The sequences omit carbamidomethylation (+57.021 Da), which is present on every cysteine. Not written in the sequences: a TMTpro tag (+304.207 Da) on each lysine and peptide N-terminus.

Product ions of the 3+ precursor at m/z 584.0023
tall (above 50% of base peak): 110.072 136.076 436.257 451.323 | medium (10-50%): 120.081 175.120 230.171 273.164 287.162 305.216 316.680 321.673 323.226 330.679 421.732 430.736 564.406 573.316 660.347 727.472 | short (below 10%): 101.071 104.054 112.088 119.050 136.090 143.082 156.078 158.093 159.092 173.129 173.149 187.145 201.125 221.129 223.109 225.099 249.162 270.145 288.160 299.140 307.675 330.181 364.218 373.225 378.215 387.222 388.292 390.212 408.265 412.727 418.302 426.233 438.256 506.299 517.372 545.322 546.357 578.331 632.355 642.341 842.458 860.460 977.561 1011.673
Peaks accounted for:
y(1) +K 451.323
y(2) +L 564.406
y(3) +Y 727.472
y(5) +SY 977.561
b(1) +M 436.257
b(2) +H 573.316
b(2)++ 287.162
b(3) +S 660.347
b(3)++ 330.679
b(4)++ +L 387.222
b(5) +S 860.460
b(5)++ 430.736
b(3)-H2O 642.341
b(3)-H2O++ 321.673
b(4)-H2O++ 378.215
b(5)-H2O 842.458
b(5)-H2O++ 421.732
a(1) 408.265
a(2) 545.322
a(3) 632.355
parent-NH3+++ 578.331
int(SL-CO) 173.129
int(SL) 201.125
int(HS) 225.099
imm(M) 104.054
imm(H) 110.072
imm(Y) 136.076
tag ion 305.216
Match: MHSLSYYLK
Assignment confidence: confident
Close rivals: none
Theoretical neutral mass: 1748.9781 Da | Intensity explained: 73% | Cleavages seen: 8 of 8 | Measured neutral mass: 1748.985 Da | Order taken from the database: none

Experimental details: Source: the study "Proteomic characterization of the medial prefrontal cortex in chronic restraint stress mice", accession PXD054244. The sample was prepared from Mus musculus. The protease here was trypsin. These spectra were measured on Orbitrap Fusion Lumos.